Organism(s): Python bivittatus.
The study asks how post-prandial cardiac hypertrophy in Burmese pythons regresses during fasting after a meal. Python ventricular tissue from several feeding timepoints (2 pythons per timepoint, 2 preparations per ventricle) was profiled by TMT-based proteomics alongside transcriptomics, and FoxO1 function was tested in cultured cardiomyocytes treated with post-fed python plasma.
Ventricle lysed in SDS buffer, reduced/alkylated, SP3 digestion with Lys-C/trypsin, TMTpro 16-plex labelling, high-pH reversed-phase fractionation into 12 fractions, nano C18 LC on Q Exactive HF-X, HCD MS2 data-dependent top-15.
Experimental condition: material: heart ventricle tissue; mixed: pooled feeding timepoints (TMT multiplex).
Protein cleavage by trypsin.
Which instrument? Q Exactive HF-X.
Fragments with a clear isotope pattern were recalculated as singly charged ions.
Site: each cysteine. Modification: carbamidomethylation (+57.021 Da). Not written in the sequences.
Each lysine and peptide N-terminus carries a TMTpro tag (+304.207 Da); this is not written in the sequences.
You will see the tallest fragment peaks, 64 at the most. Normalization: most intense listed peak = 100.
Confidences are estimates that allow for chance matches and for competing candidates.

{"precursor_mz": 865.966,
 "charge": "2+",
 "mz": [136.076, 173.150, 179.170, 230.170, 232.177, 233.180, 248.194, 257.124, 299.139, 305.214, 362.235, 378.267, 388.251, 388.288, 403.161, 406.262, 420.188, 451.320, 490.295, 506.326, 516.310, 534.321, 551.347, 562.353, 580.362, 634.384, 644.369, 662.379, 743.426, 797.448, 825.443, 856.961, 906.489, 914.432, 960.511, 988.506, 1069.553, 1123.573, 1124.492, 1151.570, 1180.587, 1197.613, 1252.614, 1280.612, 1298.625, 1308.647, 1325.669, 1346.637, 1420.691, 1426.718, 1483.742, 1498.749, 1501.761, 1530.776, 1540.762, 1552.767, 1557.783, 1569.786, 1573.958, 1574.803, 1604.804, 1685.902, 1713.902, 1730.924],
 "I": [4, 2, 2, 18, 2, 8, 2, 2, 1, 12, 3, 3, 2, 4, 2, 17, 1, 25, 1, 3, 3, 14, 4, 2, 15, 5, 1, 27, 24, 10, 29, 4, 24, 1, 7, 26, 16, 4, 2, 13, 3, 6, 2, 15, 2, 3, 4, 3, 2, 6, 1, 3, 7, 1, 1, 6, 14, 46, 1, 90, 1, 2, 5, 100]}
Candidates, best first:
#1 TQQYYYEK (confidence 99%)
PTMs: only the fixed ones
Formula: C68[13C]14H121N13[15N]4O23
Monoisotopic mass: 1729.9172 Da
Explained intensity: 63%
Precursor neutral mass: 1729.917 Da
Order not shown by the fragments: none
Explained peaks: prec 1730.92, b4 825.44, b3 662.38, b5 988.51, y1 451.32, y3 743.43, y4 906.49, b1 406.26, y5 1069.55, y2 580.36, b7 1280.61, b2 534.32, b6 1151.57, intact tag 305.21, a4 797.45, a5 960.51, y6 1197.61, a3 634.38, y7 1325.67, a6 1123.57, imm Y 136.08, prec-H2O++ 856.96, a1 378.27, y6-NH3 1180.59, a2 506.33, b2-H2O 516.31, y7-NH3 1308.65, y2-H2O 562.35, int. QQ 257.12, a7 1252.61, int. QQY 420.19, b3-H2O 644.37